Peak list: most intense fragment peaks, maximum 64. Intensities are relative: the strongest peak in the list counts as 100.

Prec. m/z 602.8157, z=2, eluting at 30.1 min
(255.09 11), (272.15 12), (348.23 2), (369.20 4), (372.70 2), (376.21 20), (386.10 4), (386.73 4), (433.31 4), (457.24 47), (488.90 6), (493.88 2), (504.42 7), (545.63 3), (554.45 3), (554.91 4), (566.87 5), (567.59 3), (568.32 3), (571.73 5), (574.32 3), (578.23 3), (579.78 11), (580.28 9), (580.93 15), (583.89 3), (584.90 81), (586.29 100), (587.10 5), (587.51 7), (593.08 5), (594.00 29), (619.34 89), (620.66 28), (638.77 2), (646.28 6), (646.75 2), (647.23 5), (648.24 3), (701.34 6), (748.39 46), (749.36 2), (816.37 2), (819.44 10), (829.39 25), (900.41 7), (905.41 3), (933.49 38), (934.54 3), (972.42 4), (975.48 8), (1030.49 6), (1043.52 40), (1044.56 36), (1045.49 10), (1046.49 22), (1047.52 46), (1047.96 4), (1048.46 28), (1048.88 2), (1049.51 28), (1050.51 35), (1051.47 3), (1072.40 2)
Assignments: {"272.15": "y2 +PR", "457.24": "y4 +AN", "586.29": "y5 +E", "701.34": "y6 +D", "386.73": "y7^2 +A", "829.39": "y8 +G", "376.21": "b1 +[TMTpro]-A", "433.31": "b2 +G", "504.42": "b3 +A", "619.34": "b4 +D", "748.39": "b5 +E", "819.44": "b6 +A", "933.49": "b7 +N", "1030.49": "b8 +P", "255.09": "y2-NH3", "369.20": "y3-NH3", "568.32": "y5-H2O", "348.23": "a1", "594.00": "parent-H2O^2", "587.10": "y5 iso1", "749.36": "b5 iso1", "934.54": "b7 iso1"}
Sequences that fit:
* [TMTpro]-AGADEANPR: 0.99
Modifications: a TMTpro tag on the N-terminus | Elemental formula: C43[13C]7H82N14[15N]2O18 | Explained intensity: 49% | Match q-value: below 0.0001 | Measured neutral mass: 1203.617 Da | Order not shown by the fragments: none

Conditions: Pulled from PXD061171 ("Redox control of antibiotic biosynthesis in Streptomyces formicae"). The sample originates from Streptomyces formicae. Experimental condition: material: whole-cell biomass; medium: SFM agar; time: 5 days growth. The protein sample was treated with trypsin for digestion. Precursors were fragmented using CID; instrument: Orbitrap Eclipse. Expect fragment mass errors of up to 0.5 m/z.